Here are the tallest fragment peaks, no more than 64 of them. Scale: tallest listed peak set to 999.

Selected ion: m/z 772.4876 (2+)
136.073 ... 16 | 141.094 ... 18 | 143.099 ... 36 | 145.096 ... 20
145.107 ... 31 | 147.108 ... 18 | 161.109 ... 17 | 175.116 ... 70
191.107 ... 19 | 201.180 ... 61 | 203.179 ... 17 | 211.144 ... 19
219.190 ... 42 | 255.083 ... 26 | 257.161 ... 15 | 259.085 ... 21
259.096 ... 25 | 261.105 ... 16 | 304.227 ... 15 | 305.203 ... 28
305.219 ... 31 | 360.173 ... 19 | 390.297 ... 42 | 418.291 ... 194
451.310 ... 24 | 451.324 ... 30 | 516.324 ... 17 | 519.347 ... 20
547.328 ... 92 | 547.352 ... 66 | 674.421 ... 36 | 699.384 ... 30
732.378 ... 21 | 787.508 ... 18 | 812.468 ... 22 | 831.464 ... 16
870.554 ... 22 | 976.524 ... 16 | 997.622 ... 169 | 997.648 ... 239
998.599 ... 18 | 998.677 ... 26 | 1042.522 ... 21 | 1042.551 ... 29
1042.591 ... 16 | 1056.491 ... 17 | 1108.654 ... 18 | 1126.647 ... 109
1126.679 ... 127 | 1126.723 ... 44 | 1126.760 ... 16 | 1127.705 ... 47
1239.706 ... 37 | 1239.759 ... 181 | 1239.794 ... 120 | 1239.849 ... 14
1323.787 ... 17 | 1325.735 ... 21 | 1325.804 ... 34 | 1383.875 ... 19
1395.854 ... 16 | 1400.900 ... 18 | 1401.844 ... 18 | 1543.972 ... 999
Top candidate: [+304.2054]-IEPLISLTVVR
P(correct): 99%
PTMs: an iTRAQ 8-plex tag on the N-terminus
Elemental formula: C64[13C]7H126N17[15N]O19
Calculated monoisotopic mass: 1542.9652 Da
Mass error: -2.9 ppm
Bonds covered: 5 of 10
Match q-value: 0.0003
Precursor neutral mass: 1542.961 Da
Order not fixed by the main ion series: P3-L4, S6-V10
Identified fragments:
- 175.116: y1
- 257.161: y2-NH3
- 390.297: a1
- 418.291: b1
- 519.347: a2
- 674.421: y6
- 787.508: y7
- 870.554: b5
- 997.648: y9
- 1108.654: y10-H2O
- 1126.679: y10
- 1543.972: parent

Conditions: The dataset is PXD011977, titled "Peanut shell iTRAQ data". In terms of species, the sample is from Arachis hypogaea. Proteolytic enzyme: trypsin. MS used: TripleTOF 5600.